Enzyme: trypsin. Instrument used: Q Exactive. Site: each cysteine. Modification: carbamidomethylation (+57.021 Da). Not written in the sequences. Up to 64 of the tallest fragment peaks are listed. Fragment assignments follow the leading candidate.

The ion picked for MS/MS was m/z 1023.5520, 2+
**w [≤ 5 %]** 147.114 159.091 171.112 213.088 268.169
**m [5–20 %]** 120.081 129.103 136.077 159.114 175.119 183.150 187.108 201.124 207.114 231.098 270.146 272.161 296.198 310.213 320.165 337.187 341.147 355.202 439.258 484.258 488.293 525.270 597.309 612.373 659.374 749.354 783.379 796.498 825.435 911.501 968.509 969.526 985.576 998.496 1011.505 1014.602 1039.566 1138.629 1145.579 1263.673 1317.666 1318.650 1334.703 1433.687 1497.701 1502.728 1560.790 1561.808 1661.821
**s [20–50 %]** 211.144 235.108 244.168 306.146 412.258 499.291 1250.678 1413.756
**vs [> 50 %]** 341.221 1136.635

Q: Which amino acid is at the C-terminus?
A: Lysine, symbol K.

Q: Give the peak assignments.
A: y1+ +K at 147.11, y2+ +P at 244.17, y4+ +PA at 412.26, y5+ +S at 499.29, y6+ +I at 612.37, y8+ +AI at 796.50, y11+ +AGD at 1039.57, y12+ +P at 1136.64, y13+ +N at 1250.68, y14+ +Y at 1413.76, y15+ +F at 1560.79, b2+ +LS at 201.12, y1-H2O+ at 129.10, b3-H2O+ at 296.20, internal SIA at 272.16, internal PAGD at 341.15, internal PAGDAI at 525.27, imm. F at 120.08, imm. Y at 136.08

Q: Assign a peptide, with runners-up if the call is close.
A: LSIATFYNPAGDAIISPAPK
Estimated confidence: high, 98%